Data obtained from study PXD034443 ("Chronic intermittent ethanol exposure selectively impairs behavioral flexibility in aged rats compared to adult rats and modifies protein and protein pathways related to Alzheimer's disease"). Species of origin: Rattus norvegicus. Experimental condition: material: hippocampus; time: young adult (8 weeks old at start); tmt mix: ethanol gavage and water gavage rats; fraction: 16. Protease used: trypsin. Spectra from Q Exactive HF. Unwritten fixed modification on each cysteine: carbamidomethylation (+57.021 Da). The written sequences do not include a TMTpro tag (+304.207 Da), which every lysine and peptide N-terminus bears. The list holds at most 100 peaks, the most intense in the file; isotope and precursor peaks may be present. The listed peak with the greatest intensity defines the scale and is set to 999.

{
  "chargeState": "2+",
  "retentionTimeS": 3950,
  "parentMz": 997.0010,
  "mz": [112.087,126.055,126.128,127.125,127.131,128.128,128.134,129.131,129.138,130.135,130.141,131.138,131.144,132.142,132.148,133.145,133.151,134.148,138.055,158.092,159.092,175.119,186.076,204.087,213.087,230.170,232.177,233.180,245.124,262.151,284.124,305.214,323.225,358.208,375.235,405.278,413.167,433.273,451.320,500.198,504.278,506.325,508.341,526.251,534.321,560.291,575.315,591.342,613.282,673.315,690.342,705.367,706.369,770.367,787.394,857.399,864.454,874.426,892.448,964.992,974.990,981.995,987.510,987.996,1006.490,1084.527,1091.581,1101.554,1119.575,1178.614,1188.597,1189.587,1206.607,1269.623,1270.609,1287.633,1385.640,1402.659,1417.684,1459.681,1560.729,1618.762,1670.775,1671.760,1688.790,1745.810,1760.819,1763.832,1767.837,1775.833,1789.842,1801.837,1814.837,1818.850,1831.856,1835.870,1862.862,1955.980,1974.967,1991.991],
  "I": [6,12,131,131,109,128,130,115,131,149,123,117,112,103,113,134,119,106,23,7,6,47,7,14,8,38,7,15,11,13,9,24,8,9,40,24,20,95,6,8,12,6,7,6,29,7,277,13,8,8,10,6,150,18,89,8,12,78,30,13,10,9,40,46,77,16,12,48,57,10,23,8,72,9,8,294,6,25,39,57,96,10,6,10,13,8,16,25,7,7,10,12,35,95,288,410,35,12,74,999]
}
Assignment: QTGDWNLSPDAELSR [0.99]
Theoretical neutral mass: 1991.9873 Da
Backbone bonds with an ion: 14 of 14
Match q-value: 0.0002
Protein: D-aspartate oxidase (Ddo, D3ZDM7)
Residues: 238-252
Organism: Rattus norvegicus
Observed mass: 1991.987 Da
Order not shown by the fragments: none
Assignments:
* 175.119 = y1+
* 262.151 = y2+
* 375.235 = y3+
* 504.278 = y4+
* 575.315 = y5+
* 690.342 = y6+
* 787.394 = y7+
* 874.426 = y8+
* 987.510 = y9+
* 1101.554 = y10+
* 1287.633 = y11+
* 1402.659 = y12+
* 1459.681 = y13+
* 1560.729 = y14+
* 433.273 = b1+
* 534.321 = b2+
* 591.342 = b3+
* 706.369 = b4+
* 892.448 = b5+
* 1006.490 = b6+
* 1119.575 = b7+
* 1206.607 = b8+
* 1618.762 = b12+
* 158.092 = y1-NH3+
* 245.124 = y2-NH3+
* 358.208 = y3-NH3+
* 673.315 = y6-NH3+
* 770.367 = y7-NH3+
* 857.399 = y8-NH3+
* 1084.527 = y10-NH3+
* 1269.623 = y11-H2O+
* 1270.609 = y11-NH3+
* 1385.640 = y12-NH3+
* 1188.597 = b8-H2O+
* 405.278 = a1+
* 506.325 = a2+
* 864.454 = a5+
* 1091.581 = a7+
* 1178.614 = a8+
* 987.996 = prec-H2O++
* 213.087 = internal PD
* 284.124 = internal PDA
* 413.167 = internal PDAE
* 526.251 = internal PDAEL
* 613.282 = internal PDAELS
* 112.087 = R-NH3 immonium
* 159.092 = W immonium
* 305.214 = intact tag
* 126.128 = tag reporter
* 127.125 = tag reporter
* 127.131 = tag reporter
* 128.128 = tag reporter
* 128.134 = tag reporter
* 129.131 = tag reporter
* 129.138 = tag reporter
* 130.135 = tag reporter
* 130.141 = tag reporter
* 131.138 = tag reporter
* 131.144 = tag reporter
* 132.142 = tag reporter
* 132.148 = tag reporter
* 133.145 = tag reporter
* 133.151 = tag reporter
* 134.148 = tag reporter